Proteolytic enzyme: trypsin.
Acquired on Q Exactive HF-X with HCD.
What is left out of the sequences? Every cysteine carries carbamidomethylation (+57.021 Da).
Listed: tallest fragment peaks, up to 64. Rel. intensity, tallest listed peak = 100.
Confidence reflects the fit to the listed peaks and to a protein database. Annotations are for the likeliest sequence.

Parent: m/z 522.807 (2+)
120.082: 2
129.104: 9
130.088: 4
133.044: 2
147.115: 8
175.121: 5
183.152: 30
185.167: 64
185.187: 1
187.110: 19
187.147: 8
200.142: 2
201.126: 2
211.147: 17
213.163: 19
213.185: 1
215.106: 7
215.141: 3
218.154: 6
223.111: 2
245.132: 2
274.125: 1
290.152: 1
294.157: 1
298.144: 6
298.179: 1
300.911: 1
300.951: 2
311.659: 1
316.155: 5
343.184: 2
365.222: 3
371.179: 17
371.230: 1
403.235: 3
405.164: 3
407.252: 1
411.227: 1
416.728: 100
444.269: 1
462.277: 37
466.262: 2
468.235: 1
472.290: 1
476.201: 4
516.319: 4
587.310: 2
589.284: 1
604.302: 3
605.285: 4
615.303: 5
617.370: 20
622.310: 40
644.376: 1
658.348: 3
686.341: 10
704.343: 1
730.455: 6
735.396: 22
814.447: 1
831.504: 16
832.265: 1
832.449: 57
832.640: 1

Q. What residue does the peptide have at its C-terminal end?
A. It is lysine (K).

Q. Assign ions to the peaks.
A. 147.115 y1 +K | 218.154 y2 +A | 365.222 y3 +F | 462.277 y4 +P | 622.310 y5 +C | 311.659 y5 2+ | 735.396 y6 +L | 832.449 y7 +P | 416.728 y7 2+ | 466.262 y8 2+ +V | 213.163 b2 +IV | 129.104 y1-H2O | 130.088 y1-NH3 | 200.142 y2-H2O | 201.126 y2-NH3 | 444.269 y4-H2O | 605.285 y5-NH3 | 185.167 a2 | 183.152 internal-PL-CO | 211.147 internal-PL | 245.132 internal-PF | 274.125 internal-LC | 371.179 internal-PLC | 405.164 internal-CPF | 468.235 internal-PLCP | 476.201 internal-CPFA | 615.303 internal-PLCPF | 686.341 internal-PLCPFA | 120.082 immonium F | 133.044 immonium C(cam)

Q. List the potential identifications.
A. IVPLCPFAK
Estimated probability: 99%

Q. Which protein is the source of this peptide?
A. GNAT family N-acetyltransferase (RAK27_02420, A0AAW9K2H6, Carnobacterium maltaromaticum), residues 68 to 76.

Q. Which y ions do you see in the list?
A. y1, y2, y3, y4, y5, y6, y7 and y8.